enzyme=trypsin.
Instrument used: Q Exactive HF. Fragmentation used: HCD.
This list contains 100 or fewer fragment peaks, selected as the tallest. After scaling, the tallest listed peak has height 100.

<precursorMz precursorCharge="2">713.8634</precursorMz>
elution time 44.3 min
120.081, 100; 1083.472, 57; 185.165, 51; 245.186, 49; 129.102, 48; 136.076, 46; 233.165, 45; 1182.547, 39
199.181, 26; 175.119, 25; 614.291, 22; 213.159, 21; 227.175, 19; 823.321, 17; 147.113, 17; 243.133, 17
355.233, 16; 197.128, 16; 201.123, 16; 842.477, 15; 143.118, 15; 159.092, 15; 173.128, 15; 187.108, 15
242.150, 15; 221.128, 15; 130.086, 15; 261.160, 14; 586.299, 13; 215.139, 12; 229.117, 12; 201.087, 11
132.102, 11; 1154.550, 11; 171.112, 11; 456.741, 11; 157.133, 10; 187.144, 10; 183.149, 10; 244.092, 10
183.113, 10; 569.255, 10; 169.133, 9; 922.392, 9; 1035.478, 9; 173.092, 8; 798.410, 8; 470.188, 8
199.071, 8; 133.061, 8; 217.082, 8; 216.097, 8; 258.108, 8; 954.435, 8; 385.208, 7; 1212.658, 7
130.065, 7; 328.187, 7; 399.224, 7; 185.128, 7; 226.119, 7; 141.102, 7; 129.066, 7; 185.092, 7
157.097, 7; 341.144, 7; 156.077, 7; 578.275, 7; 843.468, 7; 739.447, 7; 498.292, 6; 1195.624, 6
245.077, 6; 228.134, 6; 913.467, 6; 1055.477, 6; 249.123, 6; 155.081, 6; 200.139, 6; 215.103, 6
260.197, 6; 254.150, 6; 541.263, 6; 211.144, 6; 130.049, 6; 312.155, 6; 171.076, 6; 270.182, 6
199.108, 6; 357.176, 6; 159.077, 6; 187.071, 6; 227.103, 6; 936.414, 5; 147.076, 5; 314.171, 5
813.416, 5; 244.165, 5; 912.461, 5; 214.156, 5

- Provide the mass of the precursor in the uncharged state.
  In daltons, 1425.712, from (m/z − 1.00728) × 2.

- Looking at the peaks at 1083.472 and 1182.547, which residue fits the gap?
  For a gap of 99.075, the match is valine (V), with residue mass 99.068.

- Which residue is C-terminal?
  Leucine or isoleucine (L/I)

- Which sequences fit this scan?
  FLSEHPGGEEVLL
ID confidence: 0.99
Alternatives: nothing close

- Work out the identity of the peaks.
  F immonium (120.081), y1 (132.102), y2-H2O (227.175), a2 (233.165), int. GGE (244.092), y2 (245.186), b2 (261.160), int. PGGE (341.144), int. PGGEE (470.188), int. PGGEEV (569.255), a5 (586.299), b5 (614.291), b9-H2O (936.414), b9 (954.435), a10 (1055.477), b10 (1083.472), a11 (1154.550), b11 (1182.547)

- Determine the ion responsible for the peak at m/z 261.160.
  You are looking at b2 at m/z 261.160, which corresponds to the first 2 residues (FL), charge 1+.